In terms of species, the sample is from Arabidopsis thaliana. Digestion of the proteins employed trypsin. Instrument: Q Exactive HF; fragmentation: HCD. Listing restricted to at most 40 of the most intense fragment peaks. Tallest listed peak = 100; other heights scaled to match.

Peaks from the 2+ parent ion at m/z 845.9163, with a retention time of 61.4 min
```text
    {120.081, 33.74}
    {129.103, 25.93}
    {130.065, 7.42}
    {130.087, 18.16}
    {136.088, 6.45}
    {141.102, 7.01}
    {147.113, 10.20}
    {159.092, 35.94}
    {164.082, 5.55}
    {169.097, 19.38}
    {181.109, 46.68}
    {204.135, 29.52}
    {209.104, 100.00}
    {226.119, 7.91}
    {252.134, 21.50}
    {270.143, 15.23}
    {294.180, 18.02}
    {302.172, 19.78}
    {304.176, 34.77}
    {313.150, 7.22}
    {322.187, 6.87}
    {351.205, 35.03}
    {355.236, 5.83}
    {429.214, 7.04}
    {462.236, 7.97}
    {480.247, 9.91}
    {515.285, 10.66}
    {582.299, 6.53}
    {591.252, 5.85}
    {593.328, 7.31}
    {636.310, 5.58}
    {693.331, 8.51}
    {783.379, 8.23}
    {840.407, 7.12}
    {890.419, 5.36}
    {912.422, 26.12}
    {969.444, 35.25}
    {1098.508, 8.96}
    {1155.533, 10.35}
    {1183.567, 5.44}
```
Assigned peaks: 147.113 y1 | 294.180 y2 | 480.247 y3 | 593.328 y4 | 1183.567 y8 | 209.104 b2 | 322.187 b3 | 636.310 b6 | 783.379 b7 | 912.422 b8 | 1098.508 b9 | 129.103 y1-H2O | 130.087 y1-NH3 | 462.236 y3-H2O | 304.176 b3-H2O | 181.109 a2 | 429.214 int EWI | 120.081 imm(F) | 159.092 imm(W)
Candidates, best first: {"HAIGEQFEWIE[Carbamidomethyl]FK": 0.75}